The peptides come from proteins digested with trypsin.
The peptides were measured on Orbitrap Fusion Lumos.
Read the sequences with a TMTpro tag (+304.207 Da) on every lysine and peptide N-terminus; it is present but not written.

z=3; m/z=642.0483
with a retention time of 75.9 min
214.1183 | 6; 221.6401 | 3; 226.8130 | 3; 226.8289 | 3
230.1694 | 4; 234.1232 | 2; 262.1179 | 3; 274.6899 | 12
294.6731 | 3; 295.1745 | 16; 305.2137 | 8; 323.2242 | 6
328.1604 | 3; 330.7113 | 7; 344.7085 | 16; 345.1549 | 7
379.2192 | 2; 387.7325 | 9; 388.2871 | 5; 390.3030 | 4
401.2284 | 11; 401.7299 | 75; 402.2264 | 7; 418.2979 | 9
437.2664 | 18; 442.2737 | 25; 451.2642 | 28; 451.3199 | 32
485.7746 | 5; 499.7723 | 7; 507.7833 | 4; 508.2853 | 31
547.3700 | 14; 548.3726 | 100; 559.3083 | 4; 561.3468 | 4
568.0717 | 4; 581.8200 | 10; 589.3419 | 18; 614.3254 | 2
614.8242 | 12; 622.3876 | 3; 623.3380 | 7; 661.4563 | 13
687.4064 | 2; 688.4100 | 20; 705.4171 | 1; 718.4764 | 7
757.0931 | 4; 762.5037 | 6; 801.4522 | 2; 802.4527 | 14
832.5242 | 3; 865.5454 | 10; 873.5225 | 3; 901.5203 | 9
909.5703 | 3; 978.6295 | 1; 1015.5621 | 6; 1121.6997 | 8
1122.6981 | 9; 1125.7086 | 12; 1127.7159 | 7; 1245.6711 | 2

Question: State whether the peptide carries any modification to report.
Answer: No reportable modification.

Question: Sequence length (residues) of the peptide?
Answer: 11 amino acid residues.

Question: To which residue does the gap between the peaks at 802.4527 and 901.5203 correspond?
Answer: The separation is 99.0676, consistent with valine (V) at residue mass 99.0684.

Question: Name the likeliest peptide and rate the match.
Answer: {"HFVNVNFTLPK": "99%"}

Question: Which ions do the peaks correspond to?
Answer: {"451.3199": "y1 +K", "548.3726": "y2 +P", "274.6899": "y2^2", "661.4563": "y3 +L", "762.5037": "y4 +T", "909.5703": "y5 +F", "442.2737": "b1 +H", "221.6401": "b1^2", "589.3419": "b2 +F", "295.1745": "b2^2", "688.4100": "b3 +V", "344.7085": "b3^2", "802.4527": "b4 +N", "401.7299": "b4^2", "901.5203": "b5 +V", "451.2642": "b5^2", "1015.5621": "b6 +N", "508.2853": "b6^2", "581.8200": "b7^2 +F", "499.7723": "b6-NH3^2", "1245.6711": "b8-H2O", "623.3380": "b8-H2O^2", "561.3468": "a2", "873.5225": "a5", "214.1183": "internal VN", "234.1232": "internal NF-CO", "262.1179": "internal NF", "328.1604": "internal NVN", "305.2137": "cleaved tag"}